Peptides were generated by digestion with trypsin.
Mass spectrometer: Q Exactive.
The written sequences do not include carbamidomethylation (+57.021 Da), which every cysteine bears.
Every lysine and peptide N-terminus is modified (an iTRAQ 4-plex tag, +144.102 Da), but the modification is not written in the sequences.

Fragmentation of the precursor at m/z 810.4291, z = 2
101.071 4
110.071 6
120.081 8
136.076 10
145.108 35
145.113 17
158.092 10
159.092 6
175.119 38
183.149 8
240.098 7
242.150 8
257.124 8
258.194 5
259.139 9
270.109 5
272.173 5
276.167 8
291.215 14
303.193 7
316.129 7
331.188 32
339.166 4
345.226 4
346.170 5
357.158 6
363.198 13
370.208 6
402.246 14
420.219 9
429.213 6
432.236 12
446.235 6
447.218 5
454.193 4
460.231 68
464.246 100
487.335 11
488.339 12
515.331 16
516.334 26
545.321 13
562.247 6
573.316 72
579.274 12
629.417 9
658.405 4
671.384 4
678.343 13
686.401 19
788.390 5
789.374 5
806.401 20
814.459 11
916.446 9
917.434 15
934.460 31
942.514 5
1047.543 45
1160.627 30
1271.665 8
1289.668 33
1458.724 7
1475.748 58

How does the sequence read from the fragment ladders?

Given a precursor m/z of 810.4291 and a charge of 2+, the neutral mass equals 1618.844 Da.

The y-ion series, read from the C-terminus, with a start of 19.018 (water plus a proton):
y1 175.119: +156.101 = R
y2 276.167: +101.048 = T
y3 363.198: +87.031 = S
y4 464.246: +101.048 = T
y5 579.274: +115.028 = D
y6 678.343: +99.069 = V
y7 806.401: +128.058 = Q
y8 934.460: +128.059 = Q
y9 1047.543: +113.083 = L/I
y10 1160.627: +113.084 = L/I
y11 1289.668: +129.041 = E
Between the last y ion and the whole peptide (MH+): 330.18 = W with the terminal +144.10

b series, N-terminal end first, starting from the mass of a proton (1.007):
b1 331.188: +330.181 = W with the terminal +144.10
b2 460.231: +129.043 = E
b3 573.316: +113.085 = L/I
b4 686.401: +113.085 = L/I
b5 814.459: +128.058 = Q
b6 942.514: +128.055 = Q

The matching peptide is WELLQQVDTSTR; 1618.844 Da is its calculated mass. The masses do not tell L from I, so that choice is not read from the ladders.

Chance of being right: 99%
Peaks accounted for:
  175.119 y1 +R
  276.167 y2 +T
  363.198 y3 +S
  464.246 y4 +T
  579.274 y5 +D
  678.343 y6 +V
  806.401 y7 +Q
  934.460 y8 +Q
  1047.543 y9 +L
  1160.627 y10 +L
  1289.668 y11 +E
  331.188 b1 +W
  460.231 b2 +E
  573.316 b3 +L
  686.401 b4 +L
  814.459 b5 +Q
  942.514 b6 +Q
  158.092 y1-NH3
  259.139 y2-NH3
  346.170 y3-NH3
  446.235 y4-H2O
  447.218 y4-NH3
  562.247 y5-NH3
  788.390 y7-H2O
  789.374 y7-NH3
  916.446 y8-H2O
  917.434 y8-NH3
  1271.665 y11-H2O
  303.193 a1
  432.236 a2
  545.321 a3
  658.405 a4
  242.150 internal LQ
  257.124 internal QQ
  370.208 internal LQQ
  101.071 immonium Q
  159.092 immonium W
  145.108 intact tag